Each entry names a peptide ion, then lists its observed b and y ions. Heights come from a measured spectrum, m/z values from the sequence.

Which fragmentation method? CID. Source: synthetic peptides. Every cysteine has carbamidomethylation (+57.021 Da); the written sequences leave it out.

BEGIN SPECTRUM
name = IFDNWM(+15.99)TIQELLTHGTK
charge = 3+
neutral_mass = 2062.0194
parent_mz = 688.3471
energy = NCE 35
248.160 ... 1 y(2)
261.160 ... 5 b(2)
272.148 ... 1 y(5)++
305.182 ... 1 y(3)
376.187 ... 1 b(3)
385.232 ... 1 y(7)++
442.241 ... 1 y(4)
449.753 ... 1 y(8)++
490.230 ... 1 b(4)
543.289 ... 2 y(5)
570.325 ... 1 y(10)++
620.848 ... 3 y(11)++
656.373 ... 3 y(6)
694.366 ... 1 y(12)++
769.457 ... 1 y(7)
787.406 ... 7 y(13)++
823.344 ... 1 b(6)
844.427 ... 7 y(14)++
879.930 ... 1 b(14)++
898.499 ... 1 y(8)
901.941 ... 100 y(15)++
908.440 ... 1 b(15)++
924.392 ... 1 b(7)
975.475 ... 25 y(16)++
1026.558 ... 2 y(9)
1037.476 ... 1 b(8)
1139.642 ... 1 y(10)
1165.535 ... 1 b(9)
1240.690 ... 1 y(11)
1294.577 ... 1 b(10)
1407.661 ... 1 b(11)
END SPECTRUM

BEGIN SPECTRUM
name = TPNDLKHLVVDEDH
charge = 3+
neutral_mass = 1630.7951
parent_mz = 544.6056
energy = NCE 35
156.077 ... 5 y(1)
199.108 ... 9 b(2)
258.090 ... 1 y(4)++
271.104 ... 15 y(2)
307.624 ... 1 y(5)++
313.151 ... 6 b(3)
335.182 ... 1 b(6)++
357.159 ... 2 y(6)++
400.146 ... 14 y(3)
403.711 ... 7 b(7)++
413.701 ... 9 y(7)++
428.178 ... 14 b(4)
460.253 ... 82 b(8)++
482.230 ... 49 y(8)++
509.788 ... 100 b(9)++
515.173 ... 27 y(4)
559.322 ... 14 b(10)++
602.820 ... 19 y(10)++
614.242 ... 91 y(5)
616.835 ... 33 b(11)++
660.333 ... 34 y(11)++
669.357 ... 13 b(6)
681.357 ... 30 b(12)++
713.310 ... 75 y(6)
717.355 ... 92 y(12)++
738.870 ... 65 b(13)++
765.881 ... 18 y(13)++
806.416 ... 4 b(7)
826.394 ... 20 y(7)
919.500 ... 4 b(8)
963.453 ... 5 y(8)
1018.568 ... 2 b(9)
1091.548 ... 1 y(9)
1117.636 ... 1 b(10)
1204.632 ... 1 y(10)
END SPECTRUM

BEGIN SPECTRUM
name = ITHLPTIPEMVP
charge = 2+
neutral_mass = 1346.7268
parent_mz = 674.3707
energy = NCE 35
215.139 ... 1 y(2)
346.180 ... 1 y(3)
352.198 ... 1 b(3)
437.263 ... 1 b(8)++
465.282 ... 1 b(4)
475.222 ... 1 y(4)
501.785 ... 1 b(9)++
562.335 ... 1 b(5)
567.305 ... 10 y(10)++
572.275 ... 11 y(5)
616.839 ... 100 b(11)++
663.382 ... 1 b(6)
685.359 ... 1 y(6)
776.466 ... 15 b(7)
786.407 ... 1 y(7)
873.519 ... 1 b(8)
883.459 ... 1 y(8)
996.543 ... 1 y(9)
1002.562 ... 1 b(9)
1133.602 ... 6 y(10)
1232.671 ... 27 b(11)
1234.650 ... 1 y(11)
END SPECTRUM

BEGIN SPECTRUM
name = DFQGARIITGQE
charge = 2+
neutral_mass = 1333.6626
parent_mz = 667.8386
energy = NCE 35
263.103 ... 1 b(2)
276.119 ... 6 y(2)
333.140 ... 14 y(3)
391.161 ... 3 b(3)
408.732 ... 1 y(7)++
434.188 ... 54 y(4)
444.251 ... 1 y(8)++
448.183 ... 2 b(4)
451.248 ... 1 b(8)++
472.762 ... 1 y(9)++
501.772 ... 5 b(9)++
519.220 ... 5 b(5)
530.283 ... 4 b(10)++
536.791 ... 13 y(10)++
547.272 ... 10 y(5)
594.312 ... 55 b(11)++
610.325 ... 2 y(11)++
660.356 ... 5 y(6)
675.321 ... 7 b(6)
788.405 ... 14 b(7)
816.457 ... 7 y(7)
887.495 ... 2 y(8)
901.489 ... 100 b(8)
944.516 ... 11 y(9)
1002.537 ... 50 b(9)
1059.558 ... 7 b(10)
1072.575 ... 1 y(10)
1187.617 ... 3 b(11)
END SPECTRUM

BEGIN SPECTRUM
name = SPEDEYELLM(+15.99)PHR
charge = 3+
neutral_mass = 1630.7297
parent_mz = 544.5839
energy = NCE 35
156.593 ... 1 y(2)++
175.119 ... 6 y(1)
185.092 ... 6 b(2)
205.119 ... 7 y(3)++
278.637 ... 11 y(4)++
312.178 ... 4 y(2)
314.135 ... 5 b(3)
335.179 ... 12 y(5)++
391.721 ... 18 y(6)++
409.231 ... 100 y(3)
429.162 ... 5 b(4)
456.242 ... 6 y(7)++
537.774 ... 13 y(8)++
556.266 ... 45 y(4)
558.204 ... 7 b(5)
602.295 ... 9 y(9)++
659.808 ... 33 y(10)++
669.350 ... 22 y(5)
721.268 ... 6 b(6)
724.330 ... 67 y(11)++
729.316 ... 8 b(12)++
772.856 ... 11 y(12)++
782.434 ... 8 y(6)
850.310 ... 26 b(7)
911.477 ... 3 y(7)
963.394 ... 33 b(8)
1074.540 ... 1 y(8)
1076.478 ... 11 b(9)
1203.583 ... 1 y(9)
1223.514 ... 2 b(10)
END SPECTRUM

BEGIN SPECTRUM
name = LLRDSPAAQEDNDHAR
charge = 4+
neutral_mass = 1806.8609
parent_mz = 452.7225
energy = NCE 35
128.410 ... 1 y(3)+++
166.752 ... 1 y(4)+++
175.119 ... 3 y(1)
192.111 ... 1 y(3)++
192.142 ... 1 b(3)++
227.175 ... 1 b(2)
243.109 ... 2 y(6)+++
246.156 ... 1 y(2)
249.625 ... 2 y(4)++
249.655 ... 2 b(4)++
286.123 ... 1 y(7)+++
293.171 ... 2 b(5)++
306.646 ... 5 y(5)++
328.809 ... 7 y(8)+++
341.698 ... 18 b(6)++
352.488 ... 25 y(9)+++
364.160 ... 14 y(6)++
376.167 ... 1 y(10)+++
377.216 ... 22 b(7)++
383.215 ... 3 y(3)
383.277 ... 3 b(3)
408.518 ... 26 y(11)+++
412.735 ... 26 b(8)++
428.681 ... 30 y(7)++
437.529 ... 7 y(12)+++
476.764 ... 10 b(9)++
492.710 ... 26 y(8)++
498.242 ... 3 y(4)
498.303 ... 3 b(4)
521.578 ... 2 b(14)+++
528.229 ... 100 y(9)++
541.285 ... 7 b(10)++
545.257 ... 3 b(15)+++
563.747 ... 18 y(10)++
565.600 ... 10 y(15)+++
585.336 ... 14 b(5)
598.799 ... 3 b(11)++
612.274 ... 9 y(11)++
612.285 ... 9 y(5)
655.790 ... 3 y(12)++
655.820 ... 3 b(12)++
682.388 ... 1 b(6)
713.303 ... 1 y(13)++
713.334 ... 1 b(13)++
727.312 ... 2 y(6)
753.425 ... 11 b(7)
791.354 ... 1 y(14)++
817.382 ... 1 b(15)++
824.462 ... 3 b(8)
856.354 ... 1 y(7)
952.521 ... 1 b(9)
984.413 ... 1 y(8)
END SPECTRUM